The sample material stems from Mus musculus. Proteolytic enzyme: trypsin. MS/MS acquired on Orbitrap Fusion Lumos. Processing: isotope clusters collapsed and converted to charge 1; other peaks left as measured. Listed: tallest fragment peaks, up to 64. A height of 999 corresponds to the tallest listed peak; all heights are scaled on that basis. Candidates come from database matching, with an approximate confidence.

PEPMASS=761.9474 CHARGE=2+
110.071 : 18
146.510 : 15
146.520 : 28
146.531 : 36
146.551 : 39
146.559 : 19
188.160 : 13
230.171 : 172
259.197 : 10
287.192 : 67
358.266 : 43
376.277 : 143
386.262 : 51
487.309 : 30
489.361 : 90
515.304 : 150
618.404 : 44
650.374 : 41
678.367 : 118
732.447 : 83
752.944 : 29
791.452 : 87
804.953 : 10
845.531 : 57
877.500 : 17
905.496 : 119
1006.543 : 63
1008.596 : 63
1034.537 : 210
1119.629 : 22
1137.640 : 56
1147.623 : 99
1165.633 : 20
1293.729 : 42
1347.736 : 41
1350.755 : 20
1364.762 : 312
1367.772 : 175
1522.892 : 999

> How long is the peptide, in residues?
It has 9 residues.

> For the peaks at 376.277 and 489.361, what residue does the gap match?
Measured gap 113.084 versus residue mass 113.084: a match to leucine or isoleucine (L/I).

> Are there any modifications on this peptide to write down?
Yes. To be listed: a TMT 6/10/11-plex tag on the N-terminus, deamidation on Q3 and a TMT 6/10/11-plex tag on K9.

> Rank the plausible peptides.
{"[TMT6plex]-GVQ[Deamidated]YLNEIK[TMT6plex]": "confident, 99%"}

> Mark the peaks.
ion	m/z
cleaved tag	230.171
a1	259.197
b1	287.192
a2	358.266
y1	376.277
b2	386.262
a3	487.309
y2	489.361
b3	515.304
y3	618.404
a4	650.374
b4	678.367
y4	732.447
parent-H2O^2	752.944
b5	791.452
y5	845.531
a6	877.500
b6	905.496
a7	1006.543
y6	1008.596
b7	1034.537
y7-H2O	1119.629
y7	1137.640
b8	1147.623
parent	1522.892

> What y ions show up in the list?
y1, y2, y3, y4, y5, y6 and y7.